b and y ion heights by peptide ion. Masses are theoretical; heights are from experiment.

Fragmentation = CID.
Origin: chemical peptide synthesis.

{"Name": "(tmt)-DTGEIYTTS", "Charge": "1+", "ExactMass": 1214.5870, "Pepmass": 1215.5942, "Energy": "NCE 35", "x": [908.456, 632.309, 745.393, 1009.504, 1110.552, 503.266, 446.245, 345.197], "relInt": [100.0, 98.0, 92.0, 50.0, 33.0, 11.0, 6.0, 3.0], "ann": ["b6", "b4", "b5", "b7", "b8", "b3", "b2", "b1"]}

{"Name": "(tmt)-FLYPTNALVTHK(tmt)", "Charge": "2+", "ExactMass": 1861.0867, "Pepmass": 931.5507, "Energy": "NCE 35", "x": [1209.715, 653.386, 490.323, 614.382, 377.239, 1372.779, 376.276, 1248.719, 513.335, 713.451, 1149.651, 1485.863, 826.535, 1036.567, 1486.826, 897.572, 1349.767, 965.529, 1011.615, 605.361, 686.893, 743.435, 851.486, 1112.662, 750.439], "relInt": [100.0, 69.0, 51.0, 32.0, 29.0, 27.0, 19.0, 19.0, 15.0, 13.0, 13.0, 12.0, 11.0, 11.0, 11.0, 8.0, 8.0, 7.0, 6.0, 4.0, 4.0, 4.0, 4.0, 4.0, 2.0], "ann": ["y9", "b3", "b2", "y3", "b1", "y10", "y1", "b9", "y2", "y4", "b8", "y11", "y5", "b7", "b11", "y6", "b10", "b6", "y7", "y9 2+", "y10 2+", "y11 2+", "b5", "y8", "b4"]}

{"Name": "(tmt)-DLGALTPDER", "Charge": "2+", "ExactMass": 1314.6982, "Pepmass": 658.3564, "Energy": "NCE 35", "x": [1012.551, 304.162, 800.472, 699.424, 345.197, 586.340, 801.410, 858.432, 971.516, 458.281, 515.303, 1141.594, 516.241, 730.373, 617.289], "relInt": [100.0, 78.0, 28.0, 19.0, 13.0, 13.0, 12.0, 10.0, 10.0, 6.0, 6.0, 6.0, 5.0, 4.0, 3.0], "ann": ["b8", "y2", "b6", "b5", "b1", "b4", "y7", "y8", "y9", "b2", "b3", "b9", "y4", "y6", "y5"]}